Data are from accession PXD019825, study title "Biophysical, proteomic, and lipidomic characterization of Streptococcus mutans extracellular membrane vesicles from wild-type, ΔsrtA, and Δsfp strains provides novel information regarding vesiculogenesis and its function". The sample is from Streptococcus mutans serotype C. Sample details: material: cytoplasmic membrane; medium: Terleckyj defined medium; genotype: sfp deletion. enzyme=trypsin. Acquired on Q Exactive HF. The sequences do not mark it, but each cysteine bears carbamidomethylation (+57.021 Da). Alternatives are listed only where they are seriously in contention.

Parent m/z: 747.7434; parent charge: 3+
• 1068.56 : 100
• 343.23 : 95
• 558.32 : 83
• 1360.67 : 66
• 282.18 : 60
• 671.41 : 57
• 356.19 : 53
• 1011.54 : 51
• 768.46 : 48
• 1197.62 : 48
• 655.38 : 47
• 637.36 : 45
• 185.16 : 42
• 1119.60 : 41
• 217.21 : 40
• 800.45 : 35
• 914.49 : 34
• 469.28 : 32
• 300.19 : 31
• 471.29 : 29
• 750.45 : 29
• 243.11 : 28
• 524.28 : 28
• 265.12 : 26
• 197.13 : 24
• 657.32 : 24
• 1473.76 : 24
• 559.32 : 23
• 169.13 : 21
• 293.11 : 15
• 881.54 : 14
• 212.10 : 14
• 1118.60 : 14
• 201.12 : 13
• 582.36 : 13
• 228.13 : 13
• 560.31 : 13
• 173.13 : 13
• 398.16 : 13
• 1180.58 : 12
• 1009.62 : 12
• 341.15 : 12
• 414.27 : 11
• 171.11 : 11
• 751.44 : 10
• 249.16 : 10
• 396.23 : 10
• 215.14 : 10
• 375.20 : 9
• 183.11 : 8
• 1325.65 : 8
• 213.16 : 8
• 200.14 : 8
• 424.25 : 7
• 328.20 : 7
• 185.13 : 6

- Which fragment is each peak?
  m/z 1068.56: y11
m/z 343.23: y3
m/z 558.32: y6
m/z 1360.67: y13
m/z 282.18: b3-H2O
m/z 671.41: y7
m/z 356.19: int LGGQ
m/z 1011.54: y10
m/z 768.46: b8
m/z 1197.62: y12
m/z 655.38: b7
m/z 637.36: b7-H2O
m/z 185.16: int VL-CO
m/z 800.45: y8
m/z 914.49: y9
m/z 300.19: b3
m/z 471.29: y5
m/z 750.45: b8-H2O
m/z 243.11: int GGQ
m/z 265.12: int YE-CO
m/z 197.13: int PV
m/z 1473.76: y14
m/z 169.13: int PV-CO
m/z 293.11: int YE
m/z 881.54: b9
m/z 212.10: int PN
m/z 201.12: b2
m/z 228.13: int LGG
m/z 173.13: a2
m/z 1180.58: y12-NH3
m/z 341.15: int PNE
m/z 414.27: y4
m/z 171.11: int LG
m/z 751.44: b8-NH3
m/z 183.11: b2-H2O
m/z 213.16: int VL

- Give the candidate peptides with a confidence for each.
  ISVLGGQIIYEGPNELSGAPVK [very strong]

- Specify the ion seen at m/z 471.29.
  Ion: y5. m/z: 471.29. Corresponds to the last 5 residues (GAPVK), charge 1+.

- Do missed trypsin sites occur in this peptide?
  No site was missed.

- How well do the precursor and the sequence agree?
  The calculated m/z is 747.7424, so the error is +1.4 ppm.